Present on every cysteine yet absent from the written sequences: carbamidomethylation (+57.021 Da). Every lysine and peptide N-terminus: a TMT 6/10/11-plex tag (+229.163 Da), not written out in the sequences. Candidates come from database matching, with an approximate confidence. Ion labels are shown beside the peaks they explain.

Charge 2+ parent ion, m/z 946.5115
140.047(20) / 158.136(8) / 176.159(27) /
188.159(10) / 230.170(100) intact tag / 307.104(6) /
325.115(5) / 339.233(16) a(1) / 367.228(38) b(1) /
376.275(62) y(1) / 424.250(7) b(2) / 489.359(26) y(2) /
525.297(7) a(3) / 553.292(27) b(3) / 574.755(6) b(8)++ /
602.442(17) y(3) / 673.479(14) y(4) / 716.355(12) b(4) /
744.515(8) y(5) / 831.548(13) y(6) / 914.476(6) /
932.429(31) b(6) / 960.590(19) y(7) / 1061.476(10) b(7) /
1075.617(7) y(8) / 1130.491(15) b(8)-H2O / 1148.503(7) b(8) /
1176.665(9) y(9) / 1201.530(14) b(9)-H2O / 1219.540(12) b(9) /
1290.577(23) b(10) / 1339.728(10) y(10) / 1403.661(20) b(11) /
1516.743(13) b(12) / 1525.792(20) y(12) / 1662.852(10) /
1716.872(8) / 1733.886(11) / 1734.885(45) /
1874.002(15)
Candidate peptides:
  HGEYTDESAALIK (0.99)
Modifications: only the fixed ones
Molecular formula: C78[13C]8H136N18[15N]2O27
Mass error: -0.4 ppm
Intensity explained: 77%
Bonds covered: 12 of 12
Protein: FERM domain-containing protein (NEMVEDRAFT_v1g247943, A7SXF9)
Location: 138-150
Neutral mass: 1891.008 Da
Residues the ladder does not order: none

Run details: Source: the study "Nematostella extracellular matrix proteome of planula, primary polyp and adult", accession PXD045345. The sample comes from Nematostella vectensis. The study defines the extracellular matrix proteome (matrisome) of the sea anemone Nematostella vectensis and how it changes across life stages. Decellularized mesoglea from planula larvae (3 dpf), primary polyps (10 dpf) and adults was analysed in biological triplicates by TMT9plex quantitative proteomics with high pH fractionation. Sample details: material: decellularized mesoglea (extracellular matrix). Digestion was done with trypsin. The spectra were recorded on Q Exactive.